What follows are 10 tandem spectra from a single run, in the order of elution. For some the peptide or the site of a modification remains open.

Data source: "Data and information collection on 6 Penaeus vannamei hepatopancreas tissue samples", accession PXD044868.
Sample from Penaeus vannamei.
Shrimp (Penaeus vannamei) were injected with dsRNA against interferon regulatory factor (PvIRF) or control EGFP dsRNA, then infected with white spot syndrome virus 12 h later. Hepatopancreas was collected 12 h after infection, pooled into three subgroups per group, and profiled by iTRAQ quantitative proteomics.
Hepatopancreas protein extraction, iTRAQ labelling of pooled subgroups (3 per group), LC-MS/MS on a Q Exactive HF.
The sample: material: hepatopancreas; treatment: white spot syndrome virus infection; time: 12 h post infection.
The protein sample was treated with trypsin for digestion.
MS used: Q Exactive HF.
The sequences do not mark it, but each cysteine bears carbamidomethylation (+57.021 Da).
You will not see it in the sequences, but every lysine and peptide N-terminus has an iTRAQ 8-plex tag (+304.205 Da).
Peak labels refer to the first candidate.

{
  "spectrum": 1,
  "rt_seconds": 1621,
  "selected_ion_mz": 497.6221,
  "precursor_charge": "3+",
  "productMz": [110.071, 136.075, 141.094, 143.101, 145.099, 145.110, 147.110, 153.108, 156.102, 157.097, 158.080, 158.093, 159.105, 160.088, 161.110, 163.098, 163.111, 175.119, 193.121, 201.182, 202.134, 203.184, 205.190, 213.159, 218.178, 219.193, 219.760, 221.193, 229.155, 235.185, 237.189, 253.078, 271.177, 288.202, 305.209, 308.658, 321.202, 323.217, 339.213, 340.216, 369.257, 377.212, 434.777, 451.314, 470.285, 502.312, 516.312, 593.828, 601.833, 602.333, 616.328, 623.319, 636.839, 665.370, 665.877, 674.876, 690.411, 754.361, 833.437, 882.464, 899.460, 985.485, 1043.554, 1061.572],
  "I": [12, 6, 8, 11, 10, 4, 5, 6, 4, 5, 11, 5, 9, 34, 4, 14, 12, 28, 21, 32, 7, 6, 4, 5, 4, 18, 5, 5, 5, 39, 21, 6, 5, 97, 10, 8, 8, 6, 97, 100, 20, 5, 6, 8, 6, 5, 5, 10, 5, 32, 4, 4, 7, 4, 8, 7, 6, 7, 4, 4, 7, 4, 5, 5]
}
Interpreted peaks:
- 136.075: immonium Y
- 158.093: y1-NH3
- 175.119: y1
- 271.177: y2-NH3
- 288.202: y2
- 369.257: b1++
- 434.777: b2++
- 516.312: b3++
- 593.828: b5-NH3++
- 602.333: b5++
- 623.319: y5
- 754.361: y6
Top hit: KMYGDLR [70%]

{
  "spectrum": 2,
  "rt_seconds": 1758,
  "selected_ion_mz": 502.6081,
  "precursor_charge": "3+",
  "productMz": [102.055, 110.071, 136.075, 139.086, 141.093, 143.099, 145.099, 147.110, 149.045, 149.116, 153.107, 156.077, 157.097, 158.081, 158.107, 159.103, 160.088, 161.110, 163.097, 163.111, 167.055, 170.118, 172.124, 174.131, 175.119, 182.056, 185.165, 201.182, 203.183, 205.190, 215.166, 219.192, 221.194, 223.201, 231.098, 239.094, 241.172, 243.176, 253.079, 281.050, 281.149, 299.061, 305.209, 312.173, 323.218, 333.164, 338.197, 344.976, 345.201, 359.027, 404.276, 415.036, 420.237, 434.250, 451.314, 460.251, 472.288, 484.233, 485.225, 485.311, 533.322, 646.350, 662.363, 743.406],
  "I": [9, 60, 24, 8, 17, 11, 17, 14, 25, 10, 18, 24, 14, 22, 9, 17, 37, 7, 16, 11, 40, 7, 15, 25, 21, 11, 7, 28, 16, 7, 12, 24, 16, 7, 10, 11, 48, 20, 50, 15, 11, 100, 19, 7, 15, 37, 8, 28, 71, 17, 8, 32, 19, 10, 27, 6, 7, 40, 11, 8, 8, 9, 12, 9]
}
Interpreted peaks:
- 102.055: immonium E
- 420.237: b1
- 451.314: y1
- 533.322: b2
- 662.363: b3
Top hit: DIEDMFK [50%] / DLETPSVTPSR [5%]

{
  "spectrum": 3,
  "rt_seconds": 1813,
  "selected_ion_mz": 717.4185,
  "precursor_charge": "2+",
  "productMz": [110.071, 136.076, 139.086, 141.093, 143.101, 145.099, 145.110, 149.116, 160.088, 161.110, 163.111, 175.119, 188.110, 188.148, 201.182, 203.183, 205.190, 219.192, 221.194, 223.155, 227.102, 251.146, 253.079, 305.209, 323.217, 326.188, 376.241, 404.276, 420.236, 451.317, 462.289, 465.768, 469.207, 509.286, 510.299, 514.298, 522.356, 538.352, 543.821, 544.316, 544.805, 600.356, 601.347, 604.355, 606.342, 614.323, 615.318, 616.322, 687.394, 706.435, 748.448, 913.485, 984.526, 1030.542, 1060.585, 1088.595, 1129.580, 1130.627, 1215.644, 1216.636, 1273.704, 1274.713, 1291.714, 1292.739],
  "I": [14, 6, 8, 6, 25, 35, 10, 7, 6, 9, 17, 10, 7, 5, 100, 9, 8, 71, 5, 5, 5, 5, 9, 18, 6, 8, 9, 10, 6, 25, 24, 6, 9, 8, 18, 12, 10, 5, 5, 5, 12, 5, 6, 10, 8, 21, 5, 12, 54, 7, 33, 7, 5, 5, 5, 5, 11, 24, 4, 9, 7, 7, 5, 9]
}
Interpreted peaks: no ion series assigned
Top hit: unassigned

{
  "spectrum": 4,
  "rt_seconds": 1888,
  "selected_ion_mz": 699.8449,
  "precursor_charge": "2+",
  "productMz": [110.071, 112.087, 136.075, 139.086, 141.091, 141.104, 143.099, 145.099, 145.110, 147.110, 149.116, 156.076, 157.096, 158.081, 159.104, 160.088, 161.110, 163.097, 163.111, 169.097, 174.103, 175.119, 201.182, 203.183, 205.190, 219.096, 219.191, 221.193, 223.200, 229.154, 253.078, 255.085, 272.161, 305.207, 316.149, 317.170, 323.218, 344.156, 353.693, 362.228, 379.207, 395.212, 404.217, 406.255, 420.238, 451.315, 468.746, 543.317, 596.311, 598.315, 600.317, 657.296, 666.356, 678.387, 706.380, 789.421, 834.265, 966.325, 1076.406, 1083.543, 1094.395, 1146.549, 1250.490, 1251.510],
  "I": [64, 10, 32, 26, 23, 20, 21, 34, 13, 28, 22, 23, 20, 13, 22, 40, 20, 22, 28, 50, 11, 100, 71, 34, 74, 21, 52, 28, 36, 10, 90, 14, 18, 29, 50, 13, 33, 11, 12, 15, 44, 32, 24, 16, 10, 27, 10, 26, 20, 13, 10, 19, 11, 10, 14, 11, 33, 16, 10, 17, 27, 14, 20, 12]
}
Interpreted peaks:
- 110.071: immonium H
- 136.075: immonium Y
- 219.096: y2
- 316.149: y3
- 395.212: b4-H2O++
- 404.217: b4++
- 406.255: b1
- 468.746: b5-H2O++
- 543.317: b2
- 678.387: a3
- 706.380: b3
- 789.421: b4-H2O
- 1083.543: b6
Top hit: THYTFEPAE [65%]

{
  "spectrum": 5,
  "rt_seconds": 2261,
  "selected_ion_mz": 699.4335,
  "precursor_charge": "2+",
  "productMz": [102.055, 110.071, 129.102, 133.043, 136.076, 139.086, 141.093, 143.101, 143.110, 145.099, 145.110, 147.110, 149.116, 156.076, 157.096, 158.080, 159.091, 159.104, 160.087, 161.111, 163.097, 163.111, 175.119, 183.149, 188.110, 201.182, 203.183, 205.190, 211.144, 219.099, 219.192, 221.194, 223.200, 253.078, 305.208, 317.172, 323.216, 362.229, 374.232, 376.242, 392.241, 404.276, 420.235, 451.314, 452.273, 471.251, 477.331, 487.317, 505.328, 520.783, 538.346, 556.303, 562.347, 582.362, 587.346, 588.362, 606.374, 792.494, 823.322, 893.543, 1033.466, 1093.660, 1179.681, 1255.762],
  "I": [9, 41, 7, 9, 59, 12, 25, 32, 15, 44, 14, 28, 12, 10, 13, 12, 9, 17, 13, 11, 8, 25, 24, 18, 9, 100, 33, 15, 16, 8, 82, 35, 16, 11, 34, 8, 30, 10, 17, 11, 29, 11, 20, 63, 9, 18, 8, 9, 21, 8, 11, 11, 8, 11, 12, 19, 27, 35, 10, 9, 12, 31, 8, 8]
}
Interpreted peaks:
- 392.241: b1
- 451.314: y1
- 477.331: a2
- 487.317: b2-H2O
- 505.328: b2
- 582.362: y2
- 588.362: b3-H2O
- 606.374: b3
- 792.494: y4
- 893.543: y5
Top hit: SLTPLMK [65%]

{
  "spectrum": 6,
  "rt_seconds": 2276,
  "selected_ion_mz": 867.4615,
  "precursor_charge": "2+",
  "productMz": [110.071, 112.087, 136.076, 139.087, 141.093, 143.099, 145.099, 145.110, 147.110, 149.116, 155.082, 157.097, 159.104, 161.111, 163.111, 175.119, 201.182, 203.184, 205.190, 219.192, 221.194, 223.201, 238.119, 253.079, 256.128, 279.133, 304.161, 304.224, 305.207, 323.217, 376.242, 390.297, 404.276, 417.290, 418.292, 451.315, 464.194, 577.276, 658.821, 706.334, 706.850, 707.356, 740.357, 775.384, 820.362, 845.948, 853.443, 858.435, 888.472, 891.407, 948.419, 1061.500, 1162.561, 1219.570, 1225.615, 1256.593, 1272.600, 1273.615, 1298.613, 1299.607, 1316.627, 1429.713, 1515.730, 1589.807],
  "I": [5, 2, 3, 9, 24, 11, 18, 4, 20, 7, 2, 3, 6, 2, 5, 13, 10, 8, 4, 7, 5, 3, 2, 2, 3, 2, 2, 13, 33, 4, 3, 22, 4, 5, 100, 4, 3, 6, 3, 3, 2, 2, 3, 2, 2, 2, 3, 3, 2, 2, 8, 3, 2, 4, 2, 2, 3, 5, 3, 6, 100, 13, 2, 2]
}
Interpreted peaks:
- 112.087: immonium R-NH3
- 155.082: internal-PG
- 175.119: y1
- 238.119: internal-PGT-H2O
- 256.128: internal-PGT
- 304.161: y2
- 390.297: a1
- 418.292: b1
- 464.194: y3
- 577.276: y4
- 658.821: y12++
- 820.362: y6
- 891.407: y7
- 948.419: y8
- 1061.500: y9
- 1162.561: y10
- 1219.570: y11
- 1298.613: y12-H2O
- 1299.607: y12-NH3
- 1316.627: y12
Top hit: IPGTLGANEICER [99%]

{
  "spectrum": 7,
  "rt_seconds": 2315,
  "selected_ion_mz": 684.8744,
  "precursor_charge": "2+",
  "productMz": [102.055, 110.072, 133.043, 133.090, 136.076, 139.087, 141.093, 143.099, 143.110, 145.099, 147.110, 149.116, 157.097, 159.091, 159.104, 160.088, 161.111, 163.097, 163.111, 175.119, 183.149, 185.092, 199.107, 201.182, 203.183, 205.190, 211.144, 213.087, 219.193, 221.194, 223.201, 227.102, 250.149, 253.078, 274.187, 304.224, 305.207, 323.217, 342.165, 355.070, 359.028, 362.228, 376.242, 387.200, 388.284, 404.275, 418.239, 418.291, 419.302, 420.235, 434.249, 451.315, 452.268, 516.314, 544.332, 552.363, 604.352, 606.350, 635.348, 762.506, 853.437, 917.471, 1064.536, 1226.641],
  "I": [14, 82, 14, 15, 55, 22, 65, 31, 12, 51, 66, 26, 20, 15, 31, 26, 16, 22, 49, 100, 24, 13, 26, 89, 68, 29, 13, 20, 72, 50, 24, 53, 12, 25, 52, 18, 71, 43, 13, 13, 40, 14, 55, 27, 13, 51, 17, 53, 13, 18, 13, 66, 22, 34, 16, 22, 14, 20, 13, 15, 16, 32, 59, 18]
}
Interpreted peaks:
- 102.055: immonium E
- 175.119: y1
- 274.187: y2
- 516.314: y4
- 853.437: b6
- 917.471: y9
Top hit: FSAAGDLEVR [70%]

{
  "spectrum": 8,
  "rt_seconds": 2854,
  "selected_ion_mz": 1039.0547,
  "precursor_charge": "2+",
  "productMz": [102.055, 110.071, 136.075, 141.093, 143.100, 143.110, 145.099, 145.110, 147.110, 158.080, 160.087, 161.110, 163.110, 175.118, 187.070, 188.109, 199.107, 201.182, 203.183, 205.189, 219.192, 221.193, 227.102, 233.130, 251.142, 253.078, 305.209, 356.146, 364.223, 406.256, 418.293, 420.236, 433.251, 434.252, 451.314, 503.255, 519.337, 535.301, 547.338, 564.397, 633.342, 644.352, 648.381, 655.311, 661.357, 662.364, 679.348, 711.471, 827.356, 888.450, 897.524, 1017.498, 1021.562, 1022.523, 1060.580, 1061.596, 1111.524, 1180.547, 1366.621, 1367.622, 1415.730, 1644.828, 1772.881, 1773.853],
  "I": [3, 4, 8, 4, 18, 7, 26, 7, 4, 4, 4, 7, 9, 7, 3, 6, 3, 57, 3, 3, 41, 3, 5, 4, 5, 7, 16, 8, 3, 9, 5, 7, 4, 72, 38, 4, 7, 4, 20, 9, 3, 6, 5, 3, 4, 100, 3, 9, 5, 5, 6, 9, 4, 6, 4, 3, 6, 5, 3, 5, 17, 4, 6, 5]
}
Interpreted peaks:
- 102.055: immonium E
- 136.075: immonium Y
- 187.070: internal-GE
- 199.107: internal-PE-CO
- 227.102: internal-PE
- 305.209: whole tag
- 406.256: a1
- 434.252: b1
- 451.314: y1
- 519.337: a2
- 547.338: b2
- 564.397: y2
- 644.352: b3-H2O
- 662.364: b3
- 711.471: y3
- 888.450: b5
- 897.524: y5
- 1017.498: b6
- 1060.580: y6
- 1180.547: b7
- 1366.621: b9
- 1367.622: b9 iso1
- 1415.730: y9
Top hit: EIDPEEYGEFLK [98%]

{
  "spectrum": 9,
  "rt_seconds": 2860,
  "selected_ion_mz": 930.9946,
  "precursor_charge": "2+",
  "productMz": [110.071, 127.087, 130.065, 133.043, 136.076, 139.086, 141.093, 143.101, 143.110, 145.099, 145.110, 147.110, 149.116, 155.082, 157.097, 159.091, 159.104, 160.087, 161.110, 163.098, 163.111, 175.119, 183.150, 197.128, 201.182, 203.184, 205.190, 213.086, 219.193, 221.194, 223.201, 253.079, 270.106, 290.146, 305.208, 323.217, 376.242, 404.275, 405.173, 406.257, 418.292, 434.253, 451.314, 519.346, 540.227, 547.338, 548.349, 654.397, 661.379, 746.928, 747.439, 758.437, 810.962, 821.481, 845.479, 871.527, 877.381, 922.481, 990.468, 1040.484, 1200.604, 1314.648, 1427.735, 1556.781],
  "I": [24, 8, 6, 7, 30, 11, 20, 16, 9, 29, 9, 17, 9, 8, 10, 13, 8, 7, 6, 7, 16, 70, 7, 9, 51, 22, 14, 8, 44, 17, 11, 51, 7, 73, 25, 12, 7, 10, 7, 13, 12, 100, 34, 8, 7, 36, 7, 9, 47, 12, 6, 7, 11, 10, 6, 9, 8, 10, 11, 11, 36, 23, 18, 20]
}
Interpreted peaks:
- 133.043: immonium C(cam)
- 175.119: y1
- 290.146: y2
- 405.173: y3
- 406.257: a1
- 434.253: b1
- 519.346: a2
- 547.338: b2
- 661.379: b3
- 758.437: b4
- 871.527: b5
- 877.381: y7
- 922.481: parent-NH3++
- 990.468: y8
- 1200.604: y10
- 1314.648: y11
- 1427.735: y12
Top hit: EINPILNCVVDDR [98%]

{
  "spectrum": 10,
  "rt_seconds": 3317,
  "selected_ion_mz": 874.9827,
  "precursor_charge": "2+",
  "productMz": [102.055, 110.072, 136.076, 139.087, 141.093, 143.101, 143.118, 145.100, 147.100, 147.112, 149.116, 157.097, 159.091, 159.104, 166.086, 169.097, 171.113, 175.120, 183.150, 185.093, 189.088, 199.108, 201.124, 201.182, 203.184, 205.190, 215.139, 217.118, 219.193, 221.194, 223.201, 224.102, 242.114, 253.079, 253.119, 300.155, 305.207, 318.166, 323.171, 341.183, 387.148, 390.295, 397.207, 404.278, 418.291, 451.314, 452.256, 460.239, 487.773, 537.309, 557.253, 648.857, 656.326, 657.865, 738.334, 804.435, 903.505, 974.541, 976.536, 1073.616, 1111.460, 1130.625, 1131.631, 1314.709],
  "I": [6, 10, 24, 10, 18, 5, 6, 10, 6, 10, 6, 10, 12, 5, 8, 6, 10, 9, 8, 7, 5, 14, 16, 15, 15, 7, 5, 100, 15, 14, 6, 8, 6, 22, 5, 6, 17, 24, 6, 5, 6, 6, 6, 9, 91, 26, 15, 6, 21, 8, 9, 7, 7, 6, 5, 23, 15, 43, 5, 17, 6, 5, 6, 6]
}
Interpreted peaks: no ion series assigned
Top hit: unknown